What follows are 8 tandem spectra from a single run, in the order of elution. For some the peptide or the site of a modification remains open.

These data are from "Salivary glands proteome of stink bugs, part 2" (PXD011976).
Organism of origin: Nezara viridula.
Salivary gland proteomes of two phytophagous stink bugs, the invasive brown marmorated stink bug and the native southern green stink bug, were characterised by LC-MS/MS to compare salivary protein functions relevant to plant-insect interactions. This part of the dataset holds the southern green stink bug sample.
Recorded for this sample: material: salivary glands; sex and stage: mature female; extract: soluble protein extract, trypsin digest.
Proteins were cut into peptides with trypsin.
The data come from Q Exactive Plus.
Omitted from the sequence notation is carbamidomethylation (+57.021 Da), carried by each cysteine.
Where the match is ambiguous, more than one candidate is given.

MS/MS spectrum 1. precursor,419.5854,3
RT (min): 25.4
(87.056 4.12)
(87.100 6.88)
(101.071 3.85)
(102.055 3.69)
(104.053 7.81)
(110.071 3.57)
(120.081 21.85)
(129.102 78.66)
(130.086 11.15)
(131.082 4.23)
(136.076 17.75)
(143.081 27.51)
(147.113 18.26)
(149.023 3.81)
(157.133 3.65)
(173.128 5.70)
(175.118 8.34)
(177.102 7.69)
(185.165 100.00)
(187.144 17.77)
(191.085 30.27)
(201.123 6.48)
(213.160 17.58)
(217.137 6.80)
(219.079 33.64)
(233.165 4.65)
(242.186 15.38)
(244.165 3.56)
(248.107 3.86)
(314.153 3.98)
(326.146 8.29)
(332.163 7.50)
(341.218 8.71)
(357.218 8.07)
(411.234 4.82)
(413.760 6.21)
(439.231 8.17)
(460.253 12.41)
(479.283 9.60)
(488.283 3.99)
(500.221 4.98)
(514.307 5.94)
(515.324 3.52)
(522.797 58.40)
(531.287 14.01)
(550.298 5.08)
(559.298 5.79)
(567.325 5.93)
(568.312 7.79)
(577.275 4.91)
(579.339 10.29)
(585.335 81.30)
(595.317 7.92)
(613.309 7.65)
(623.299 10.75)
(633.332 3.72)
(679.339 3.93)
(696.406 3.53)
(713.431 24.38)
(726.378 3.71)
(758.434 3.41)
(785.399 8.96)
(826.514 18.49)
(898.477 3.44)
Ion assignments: none
Possible sequences: unassigned
Measured neutral mass: 1255.734 Da

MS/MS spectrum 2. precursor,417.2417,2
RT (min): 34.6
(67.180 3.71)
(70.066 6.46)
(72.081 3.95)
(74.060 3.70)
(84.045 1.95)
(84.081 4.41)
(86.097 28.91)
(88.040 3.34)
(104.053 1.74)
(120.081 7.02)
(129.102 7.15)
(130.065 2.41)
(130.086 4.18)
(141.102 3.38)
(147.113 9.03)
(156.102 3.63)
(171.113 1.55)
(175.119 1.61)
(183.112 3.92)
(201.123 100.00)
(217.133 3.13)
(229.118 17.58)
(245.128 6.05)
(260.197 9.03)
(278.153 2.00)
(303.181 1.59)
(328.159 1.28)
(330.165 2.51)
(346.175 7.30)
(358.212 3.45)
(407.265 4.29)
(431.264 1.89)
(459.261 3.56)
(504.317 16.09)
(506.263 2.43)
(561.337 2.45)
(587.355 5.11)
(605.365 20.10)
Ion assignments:
201.123	a2
86.097	immonium L/I
605.365	y5
229.118	b2
504.317	y4
147.113	y1
260.197	y2
346.175	int. TPF
129.102	y1-H2O
120.081	immonium F
70.066	immonium P
245.128	int. PF
587.355	y5-H2O
84.081	immonium K-NH3
407.265	y3
130.086	y1-NH3
74.060	immonium T
459.261	int. ITPF
358.212	int. PFL
88.040	a1
217.133	int. PF-CO
330.165	b3
Possible sequences:
- DITPFLK (highly likely, 90%)
Theoretical neutral mass: 832.4695 Da
Measured neutral mass: 832.469 Da
Order not shown by the fragments: D1-I2

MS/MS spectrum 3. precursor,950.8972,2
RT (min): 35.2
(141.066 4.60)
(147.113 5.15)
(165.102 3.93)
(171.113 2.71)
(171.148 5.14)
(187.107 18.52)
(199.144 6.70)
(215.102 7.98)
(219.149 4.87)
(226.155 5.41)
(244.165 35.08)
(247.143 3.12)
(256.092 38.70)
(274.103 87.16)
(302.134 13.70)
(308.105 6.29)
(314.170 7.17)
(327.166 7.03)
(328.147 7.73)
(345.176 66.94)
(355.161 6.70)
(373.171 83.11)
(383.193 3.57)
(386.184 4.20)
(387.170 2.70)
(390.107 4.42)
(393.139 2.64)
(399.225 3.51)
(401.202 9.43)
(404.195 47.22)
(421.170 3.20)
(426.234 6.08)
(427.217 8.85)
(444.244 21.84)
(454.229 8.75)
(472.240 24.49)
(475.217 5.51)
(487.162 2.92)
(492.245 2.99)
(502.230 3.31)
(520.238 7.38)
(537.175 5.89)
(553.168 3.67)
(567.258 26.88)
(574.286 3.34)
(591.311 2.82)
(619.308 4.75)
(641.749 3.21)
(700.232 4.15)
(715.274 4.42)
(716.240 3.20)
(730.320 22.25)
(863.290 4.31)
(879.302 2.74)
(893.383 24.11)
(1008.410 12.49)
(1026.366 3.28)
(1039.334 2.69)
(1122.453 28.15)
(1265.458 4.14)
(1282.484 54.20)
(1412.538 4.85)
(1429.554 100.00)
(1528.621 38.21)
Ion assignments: none
Possible sequences: unassigned
Measured neutral mass: 1899.780 Da

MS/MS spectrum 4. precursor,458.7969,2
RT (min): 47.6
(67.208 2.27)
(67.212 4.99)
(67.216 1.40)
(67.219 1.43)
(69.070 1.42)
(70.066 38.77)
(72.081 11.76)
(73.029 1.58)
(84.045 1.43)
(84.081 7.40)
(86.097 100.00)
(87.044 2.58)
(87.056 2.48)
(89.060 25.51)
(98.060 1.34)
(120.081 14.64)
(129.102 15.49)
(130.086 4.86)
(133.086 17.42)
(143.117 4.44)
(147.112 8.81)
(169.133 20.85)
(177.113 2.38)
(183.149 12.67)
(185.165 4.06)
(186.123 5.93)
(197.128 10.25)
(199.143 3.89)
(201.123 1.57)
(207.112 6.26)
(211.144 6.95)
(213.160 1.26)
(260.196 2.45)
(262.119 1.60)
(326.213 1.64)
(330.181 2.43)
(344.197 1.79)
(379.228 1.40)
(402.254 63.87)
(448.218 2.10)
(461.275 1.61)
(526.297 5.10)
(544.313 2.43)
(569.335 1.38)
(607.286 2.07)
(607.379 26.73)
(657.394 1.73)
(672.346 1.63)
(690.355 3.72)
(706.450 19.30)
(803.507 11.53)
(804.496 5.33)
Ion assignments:
86.097	immonium L/I
402.254	y7²⁺
70.066	immonium P
607.379	y5
169.133	int. PV-CO
706.450	y6
129.102	y1-H2O
120.081	immonium F
183.149	a2
72.081	immonium V
803.507	y7
197.128	int. PV
147.112	y1
84.081	immonium K-NH3
211.144	b2
526.297	b5-H2O
130.086	y1-NH3
260.196	y2
544.313	b5
344.197	int. PVF
657.394	b6
461.275	int. FSLL
201.123	int. SL
Possible sequences:
- LPVFSLLK (highly likely, 90%)
Theoretical neutral mass: 915.5793 Da
Measured neutral mass: 915.579 Da
Order not shown by the fragments: F4-S5

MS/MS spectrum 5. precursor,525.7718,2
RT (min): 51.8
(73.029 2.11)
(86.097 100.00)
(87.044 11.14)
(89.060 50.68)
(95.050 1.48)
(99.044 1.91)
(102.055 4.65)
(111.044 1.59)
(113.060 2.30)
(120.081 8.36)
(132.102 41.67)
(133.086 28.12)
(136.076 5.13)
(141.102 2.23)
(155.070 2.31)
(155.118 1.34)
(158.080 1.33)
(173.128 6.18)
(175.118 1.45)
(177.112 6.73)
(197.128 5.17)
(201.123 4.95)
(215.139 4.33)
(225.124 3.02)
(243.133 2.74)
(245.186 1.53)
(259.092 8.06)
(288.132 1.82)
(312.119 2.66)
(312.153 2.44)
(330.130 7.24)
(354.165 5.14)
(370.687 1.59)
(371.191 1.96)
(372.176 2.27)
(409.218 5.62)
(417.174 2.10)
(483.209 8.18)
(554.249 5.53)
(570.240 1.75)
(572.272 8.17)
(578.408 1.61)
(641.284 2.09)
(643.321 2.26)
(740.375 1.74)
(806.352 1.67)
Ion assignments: none
Possible sequences: unidentified
Measured neutral mass: 1049.529 Da

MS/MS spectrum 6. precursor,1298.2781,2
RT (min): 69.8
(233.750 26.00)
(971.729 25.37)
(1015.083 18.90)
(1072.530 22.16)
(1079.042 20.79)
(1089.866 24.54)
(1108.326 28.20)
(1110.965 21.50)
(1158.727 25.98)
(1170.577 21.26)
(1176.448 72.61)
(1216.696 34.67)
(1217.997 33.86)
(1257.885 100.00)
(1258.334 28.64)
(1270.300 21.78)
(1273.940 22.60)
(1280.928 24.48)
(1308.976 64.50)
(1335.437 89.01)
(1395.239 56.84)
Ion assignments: none
Possible sequences: unknown
Measured neutral mass: 2594.542 Da

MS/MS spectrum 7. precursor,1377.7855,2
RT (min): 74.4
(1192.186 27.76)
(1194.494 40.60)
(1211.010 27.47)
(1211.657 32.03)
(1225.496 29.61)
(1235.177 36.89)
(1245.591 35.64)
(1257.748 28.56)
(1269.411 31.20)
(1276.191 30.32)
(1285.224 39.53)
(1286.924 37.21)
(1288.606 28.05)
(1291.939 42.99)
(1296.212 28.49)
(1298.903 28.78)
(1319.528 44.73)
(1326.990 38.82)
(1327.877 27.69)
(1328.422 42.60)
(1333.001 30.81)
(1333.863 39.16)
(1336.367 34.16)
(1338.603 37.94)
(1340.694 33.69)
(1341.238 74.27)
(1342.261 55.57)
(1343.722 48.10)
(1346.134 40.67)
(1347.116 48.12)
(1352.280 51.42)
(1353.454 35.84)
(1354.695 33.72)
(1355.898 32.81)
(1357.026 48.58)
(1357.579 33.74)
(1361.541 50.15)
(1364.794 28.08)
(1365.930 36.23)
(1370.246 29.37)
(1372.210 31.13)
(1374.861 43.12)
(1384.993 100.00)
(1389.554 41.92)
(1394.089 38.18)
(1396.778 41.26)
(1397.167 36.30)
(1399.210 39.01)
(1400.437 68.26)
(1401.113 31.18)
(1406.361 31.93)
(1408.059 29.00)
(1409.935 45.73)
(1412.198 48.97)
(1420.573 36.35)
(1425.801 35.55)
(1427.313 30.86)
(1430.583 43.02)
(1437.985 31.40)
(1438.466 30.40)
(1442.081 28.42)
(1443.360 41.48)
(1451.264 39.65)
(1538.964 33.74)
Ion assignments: none
Possible sequences: unidentified
Measured neutral mass: 2753.556 Da

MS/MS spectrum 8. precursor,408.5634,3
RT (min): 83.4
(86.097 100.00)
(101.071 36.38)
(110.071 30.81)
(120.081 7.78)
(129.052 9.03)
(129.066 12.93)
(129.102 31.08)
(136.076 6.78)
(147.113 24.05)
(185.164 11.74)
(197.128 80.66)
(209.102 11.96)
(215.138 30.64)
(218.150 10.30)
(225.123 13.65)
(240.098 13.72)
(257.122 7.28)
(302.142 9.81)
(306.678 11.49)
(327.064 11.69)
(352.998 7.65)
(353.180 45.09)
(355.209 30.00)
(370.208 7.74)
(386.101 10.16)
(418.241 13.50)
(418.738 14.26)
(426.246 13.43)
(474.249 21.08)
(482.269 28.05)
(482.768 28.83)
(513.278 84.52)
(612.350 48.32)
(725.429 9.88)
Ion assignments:
86.097	immonium L/I
353.180	b3-NH3
101.071	a1
129.102	y1-H2O
110.071	immonium H
147.113	y1
418.738	y7-H2O²⁺
240.098	b2-NH3
218.150	y2
370.208	b3
257.122	b2
Possible sequences:
- QQLKEIHEAK (about even, 45%)
Measured neutral mass: 1222.668 Da